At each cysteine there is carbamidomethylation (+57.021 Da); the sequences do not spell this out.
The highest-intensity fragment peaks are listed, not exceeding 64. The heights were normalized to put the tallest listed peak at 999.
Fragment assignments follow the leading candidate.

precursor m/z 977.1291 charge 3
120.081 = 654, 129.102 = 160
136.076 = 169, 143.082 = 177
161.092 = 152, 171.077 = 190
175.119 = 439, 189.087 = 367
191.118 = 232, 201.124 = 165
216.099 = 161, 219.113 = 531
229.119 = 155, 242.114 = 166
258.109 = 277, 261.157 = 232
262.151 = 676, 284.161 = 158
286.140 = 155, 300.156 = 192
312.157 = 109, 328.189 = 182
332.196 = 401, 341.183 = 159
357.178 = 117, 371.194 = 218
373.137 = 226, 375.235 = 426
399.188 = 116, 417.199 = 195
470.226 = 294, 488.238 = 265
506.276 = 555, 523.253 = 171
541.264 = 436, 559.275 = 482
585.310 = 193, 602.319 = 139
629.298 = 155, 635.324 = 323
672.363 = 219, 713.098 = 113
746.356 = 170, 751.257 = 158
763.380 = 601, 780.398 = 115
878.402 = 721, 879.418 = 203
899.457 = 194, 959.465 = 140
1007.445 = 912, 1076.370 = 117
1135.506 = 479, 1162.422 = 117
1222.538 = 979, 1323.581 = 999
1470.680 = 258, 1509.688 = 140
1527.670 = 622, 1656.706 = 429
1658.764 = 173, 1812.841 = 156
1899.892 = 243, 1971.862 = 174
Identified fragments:
ion	m/z
y1	175.12
y2	262.15
y3	375.24
y4	506.28
y5	635.32
y6	763.38
y7	878.40
y8	1007.45
y9	1135.51
y10	1222.54
y11	1323.58
y12	1470.68
y13	1527.67
y14	1656.71
y16	1812.84
b2	189.09
b4	417.20
b5	488.24
b6	559.28
b7	672.36
y6-NH3	746.36
y13-H2O	1509.69
b2-H2O	171.08
b3-H2O	284.16
b4-H2O	399.19
b5-H2O	470.23
b6-H2O	541.26
b10-H2O	899.46
a2	161.09
AA internal	143.08
LS internal	201.12
SQ internal	216.10
LD internal	229.12
QE internal	258.11
GVE internal	286.14
LDA internal	300.16
LDAA internal	371.19
QED internal	373.14
F immonium	120.08
Best candidate: STLDAALSGTLSGVEGFTSQEDQEMLSR, very strong, 99%
Molecular formula: C121H197N33O49S
Error: -0.1 ppm
Bonds covered: 20 of 27
Observed mass: 2928.365 Da
Order taken from the database: S1-T2, L3-D4, S8-S12, G13-V14

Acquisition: Sample: Homo sapiens. Recorded for this sample: clinical group: histologically normal; time: adult; material: monocytes; extract: basic reversed-phase peptide fractionation; method: basic reversed-phase fractionation, LTQ Orbitrap Elite; fraction: 13. These are HCD spectra.